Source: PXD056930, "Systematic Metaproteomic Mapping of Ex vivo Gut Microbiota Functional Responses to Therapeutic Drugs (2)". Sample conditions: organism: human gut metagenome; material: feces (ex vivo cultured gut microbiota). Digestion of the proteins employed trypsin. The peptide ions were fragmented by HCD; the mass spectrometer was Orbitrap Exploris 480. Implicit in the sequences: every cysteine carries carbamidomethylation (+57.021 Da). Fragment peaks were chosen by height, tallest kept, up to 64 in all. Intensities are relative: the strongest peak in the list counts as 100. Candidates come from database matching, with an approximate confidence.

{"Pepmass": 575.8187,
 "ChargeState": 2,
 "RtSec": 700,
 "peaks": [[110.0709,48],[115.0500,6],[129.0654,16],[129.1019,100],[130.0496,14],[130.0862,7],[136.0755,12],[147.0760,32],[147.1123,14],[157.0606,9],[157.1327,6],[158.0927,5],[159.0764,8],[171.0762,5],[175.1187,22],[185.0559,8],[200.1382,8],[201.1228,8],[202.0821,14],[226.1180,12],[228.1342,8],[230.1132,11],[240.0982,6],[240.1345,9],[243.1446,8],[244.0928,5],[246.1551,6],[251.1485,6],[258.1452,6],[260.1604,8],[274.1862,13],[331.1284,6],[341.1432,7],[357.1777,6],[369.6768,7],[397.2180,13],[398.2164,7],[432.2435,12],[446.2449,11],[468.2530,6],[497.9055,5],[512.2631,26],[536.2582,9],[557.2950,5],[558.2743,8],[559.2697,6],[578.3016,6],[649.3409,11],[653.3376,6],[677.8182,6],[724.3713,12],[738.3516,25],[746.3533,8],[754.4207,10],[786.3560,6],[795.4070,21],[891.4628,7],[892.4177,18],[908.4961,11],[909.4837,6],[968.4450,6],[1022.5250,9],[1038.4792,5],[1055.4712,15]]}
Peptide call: KNIAAGQAHIQ
Probability: 99%
Alternatives: none
Mods: none | Calculated monoisotopic mass: 1149.6255 Da | Share of listed intensity explained: 33% | Neutral mass: 1149.623 Da
Fragment ions: 110.0709 imm H, 129.0654 y1-H2O, 130.0496 y1-NH3, 147.0760 y1, 226.1180 b2-NH3, 243.1446 b2, 260.1604 y2, 397.2180 y3, 398.2164 y8++, 446.2449 b9++, 468.2530 y4, 653.3376 y6, 724.3713 y7, 754.4207 b8, 795.4070 y8, 891.4628 b9, 908.4961 y9, 1022.5250 y10